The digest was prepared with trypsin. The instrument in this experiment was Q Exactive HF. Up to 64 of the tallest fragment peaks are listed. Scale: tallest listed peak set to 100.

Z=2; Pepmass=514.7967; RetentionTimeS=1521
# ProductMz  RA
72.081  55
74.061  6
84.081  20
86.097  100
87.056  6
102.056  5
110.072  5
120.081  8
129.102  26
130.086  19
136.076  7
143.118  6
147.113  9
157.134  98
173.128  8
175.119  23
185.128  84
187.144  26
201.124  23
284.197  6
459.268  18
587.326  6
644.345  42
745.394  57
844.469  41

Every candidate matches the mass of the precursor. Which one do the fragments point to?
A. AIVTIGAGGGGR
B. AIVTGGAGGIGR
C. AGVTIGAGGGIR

Candidate B. b and y ions with a match: 6 for A, 8 for B and 3 for C.

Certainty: almost certain, 99%
Annotation:
| m/z | ion |
|---|---|
| 72.081 | Imm-V |
| 74.061 | Imm-T |
| 86.097 | Imm-L/I |
| 157.134 | a2 |
| 173.128 | internal VT-CO |
| 175.119 | y1 |
| 185.128 | b2 |
| 201.124 | internal VT |
| 284.197 | b3 |
| 459.268 | y5 |
| 587.326 | y7 |
| 644.345 | y8 |
| 745.394 | y9 |
| 844.469 | y10 |